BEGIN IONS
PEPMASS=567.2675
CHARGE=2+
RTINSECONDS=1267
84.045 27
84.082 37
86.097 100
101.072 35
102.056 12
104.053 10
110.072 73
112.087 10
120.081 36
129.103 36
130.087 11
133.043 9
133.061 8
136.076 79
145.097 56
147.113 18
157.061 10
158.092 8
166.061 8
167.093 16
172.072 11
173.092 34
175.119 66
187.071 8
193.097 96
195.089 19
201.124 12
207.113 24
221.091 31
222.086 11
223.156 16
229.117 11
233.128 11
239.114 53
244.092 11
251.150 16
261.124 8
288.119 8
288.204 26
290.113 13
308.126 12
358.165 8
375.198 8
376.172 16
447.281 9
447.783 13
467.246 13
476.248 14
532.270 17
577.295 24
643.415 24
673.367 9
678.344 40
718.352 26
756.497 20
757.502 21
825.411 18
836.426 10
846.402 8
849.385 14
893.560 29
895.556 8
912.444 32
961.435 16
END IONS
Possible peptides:
  TADQWEIDR	0.90
Modifications: none; Neutral mass: 1132.520 Da; Order not shown by the fragments: T1-A2, E6-D8
What each peak is: 84.045 -> Imm-E-H2O, 86.097 -> Imm-L/I, 101.072 -> Imm-Q, 102.056 -> Imm-E, 112.087 -> Imm-R-NH3, 145.097 -> a2, 158.092 -> y1-NH3, 173.092 -> b2, 175.119 -> y1, 288.119 -> b3, 532.270 -> y4, 718.352 -> y5, 846.402 -> y6, 961.435 -> y7
Probable second peptide in the scan: GYSFTTTAER, 2+, precursor 566.77. Ions: 221.091 -> b2, 308.126 -> b3, 375.198 -> y3, 476.248 -> y4, 577.295 -> y5, 678.344 -> y6, 825.411 -> y7, 912.444 -> y8

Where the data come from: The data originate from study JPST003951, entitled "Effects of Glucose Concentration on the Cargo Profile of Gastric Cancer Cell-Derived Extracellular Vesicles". The sample is from Mus musculus. Sample conditions: strain: GAN-KP gastric cancer cells; material: extracellular vesicles from conditioned medium. Peptides were produced with trypsin as the protease. Recorded on Q Exactive.